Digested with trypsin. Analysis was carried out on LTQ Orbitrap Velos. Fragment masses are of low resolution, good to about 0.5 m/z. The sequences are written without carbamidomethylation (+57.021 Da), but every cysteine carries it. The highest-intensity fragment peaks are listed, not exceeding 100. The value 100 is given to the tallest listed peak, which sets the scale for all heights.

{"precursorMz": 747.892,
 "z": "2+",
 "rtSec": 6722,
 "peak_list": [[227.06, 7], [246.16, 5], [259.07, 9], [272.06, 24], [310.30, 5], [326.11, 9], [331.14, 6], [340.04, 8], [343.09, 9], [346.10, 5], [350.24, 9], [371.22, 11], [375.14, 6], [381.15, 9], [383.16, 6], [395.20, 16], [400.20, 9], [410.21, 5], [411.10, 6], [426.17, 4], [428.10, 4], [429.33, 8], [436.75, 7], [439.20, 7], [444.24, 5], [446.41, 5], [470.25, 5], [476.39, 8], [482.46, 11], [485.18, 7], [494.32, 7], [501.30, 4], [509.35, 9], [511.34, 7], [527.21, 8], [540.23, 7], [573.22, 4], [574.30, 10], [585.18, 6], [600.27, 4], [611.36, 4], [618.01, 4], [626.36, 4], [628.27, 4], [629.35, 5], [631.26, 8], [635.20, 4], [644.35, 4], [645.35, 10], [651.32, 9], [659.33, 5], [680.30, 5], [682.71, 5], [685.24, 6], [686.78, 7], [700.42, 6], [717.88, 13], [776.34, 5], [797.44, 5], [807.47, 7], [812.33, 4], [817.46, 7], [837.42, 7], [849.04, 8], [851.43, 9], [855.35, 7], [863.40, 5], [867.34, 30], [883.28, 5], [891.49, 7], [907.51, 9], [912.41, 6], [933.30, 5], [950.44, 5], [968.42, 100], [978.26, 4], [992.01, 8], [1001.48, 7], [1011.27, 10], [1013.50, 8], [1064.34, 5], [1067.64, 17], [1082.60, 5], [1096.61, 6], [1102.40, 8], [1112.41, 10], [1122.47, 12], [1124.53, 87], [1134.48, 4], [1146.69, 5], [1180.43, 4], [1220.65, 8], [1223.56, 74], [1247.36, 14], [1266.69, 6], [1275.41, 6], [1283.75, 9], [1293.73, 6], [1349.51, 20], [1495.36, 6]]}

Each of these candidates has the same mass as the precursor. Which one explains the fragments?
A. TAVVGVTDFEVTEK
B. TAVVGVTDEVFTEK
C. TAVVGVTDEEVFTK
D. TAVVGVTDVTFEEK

It's C: TAVVGVTDEEVFTK. b and y ions matched: 12 for A, 11 for B, 15 for C and 11 for D.

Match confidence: near certain
Peaks accounted for:
ion	m/z
y8	968.42
y10	1124.53
y11	1223.56
y7	867.34
b3	272.06
y9	1067.64
y3	395.20
b4	371.22
b6-H2O	509.35
a5	400.20
b6	527.21
y4	494.32
b10	1001.48
b11-H2O	1082.60
y8-H2O	950.44
b5-H2O	410.21
b7	628.27